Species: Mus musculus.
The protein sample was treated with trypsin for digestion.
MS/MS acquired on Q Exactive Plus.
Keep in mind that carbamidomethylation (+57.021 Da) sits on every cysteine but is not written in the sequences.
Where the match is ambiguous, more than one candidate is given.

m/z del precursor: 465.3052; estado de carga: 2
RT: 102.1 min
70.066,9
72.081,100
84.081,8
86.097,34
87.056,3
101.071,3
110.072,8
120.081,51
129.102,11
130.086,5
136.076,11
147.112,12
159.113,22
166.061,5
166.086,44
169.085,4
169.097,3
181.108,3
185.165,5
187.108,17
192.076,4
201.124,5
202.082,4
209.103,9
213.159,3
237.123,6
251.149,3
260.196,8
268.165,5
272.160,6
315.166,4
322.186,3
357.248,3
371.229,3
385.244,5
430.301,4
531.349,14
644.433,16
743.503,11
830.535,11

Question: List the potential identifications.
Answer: {"VSVLTGIIK": "secure, 99%"}

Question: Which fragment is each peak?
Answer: 72.08 is immonium V, 84.08 is immonium K-NH3, 86.10 is immonium L/I, 129.10 is y1-H2O, 130.09 is y1-NH3, 147.11 is y1, 159.11 is a2, 169.10 is b2-H2O, 185.17 is internal VL-CO, 187.11 is b2, 213.16 is internal VL, 260.20 is y2, 268.17 is b3-H2O, 272.16 is internal LTG, 371.23 is internal VLTG, 385.24 is internal LTGI, 430.30 is y4, 531.35 is y5, 644.43 is y6, 743.50 is y7, 830.54 is y8

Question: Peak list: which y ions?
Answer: y1, y2, y4, y5, y6, y7 and y8.